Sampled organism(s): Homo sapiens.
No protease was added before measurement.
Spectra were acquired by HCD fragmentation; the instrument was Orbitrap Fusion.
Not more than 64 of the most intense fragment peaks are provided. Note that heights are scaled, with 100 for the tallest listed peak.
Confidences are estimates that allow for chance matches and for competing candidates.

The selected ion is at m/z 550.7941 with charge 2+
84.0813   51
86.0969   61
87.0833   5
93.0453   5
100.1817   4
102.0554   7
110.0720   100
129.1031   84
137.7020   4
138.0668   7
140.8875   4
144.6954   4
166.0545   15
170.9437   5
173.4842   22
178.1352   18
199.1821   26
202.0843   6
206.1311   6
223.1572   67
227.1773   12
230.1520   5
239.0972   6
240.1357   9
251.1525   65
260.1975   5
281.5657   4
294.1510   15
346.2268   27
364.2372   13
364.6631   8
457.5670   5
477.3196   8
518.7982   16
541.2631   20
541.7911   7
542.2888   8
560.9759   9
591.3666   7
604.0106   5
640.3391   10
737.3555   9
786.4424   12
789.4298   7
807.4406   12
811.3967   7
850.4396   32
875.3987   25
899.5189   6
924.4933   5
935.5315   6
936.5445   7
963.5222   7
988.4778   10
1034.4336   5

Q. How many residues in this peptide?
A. It contains 9 residues.

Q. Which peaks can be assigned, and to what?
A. 84.08: imm. K-NH3, 86.10: imm. L/I, 102.06: imm. E, 110.07: imm. H, 166.05: y1, 199.18: int LL-CO, 202.08: int NS, 223.16: a2, 227.18: int LL, 230.15: y2-CH4SO, 251.15: b2, 294.15: y2, 346.23: b3-H2O, 364.24: b3, 477.32: b4, 518.80: precursor-CH4SO^2+, 541.79: precursor-H2O^2+, 542.29: precursor-NH3^2+, 591.37: b5, 737.36: y6, 786.44: y7-CH4SO, 789.43: b7-H2O, 807.44: b7, 850.44: y7, 935.53: b8, 963.52: y8

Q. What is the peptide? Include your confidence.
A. HLLLNSEKM(+15.99) - very strong, 99%

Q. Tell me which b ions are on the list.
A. b2, b3, b4, b5, b7 and b8.

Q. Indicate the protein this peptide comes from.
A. Leucine--tRNA ligase, cytoplasmic (LARS1, Q9P2J5), residues 709 to 717.

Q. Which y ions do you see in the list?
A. y1, y2, y6, y7 and y8.

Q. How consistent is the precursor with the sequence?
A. Theoretical m/z 550.7921; mass error +3.7 ppm.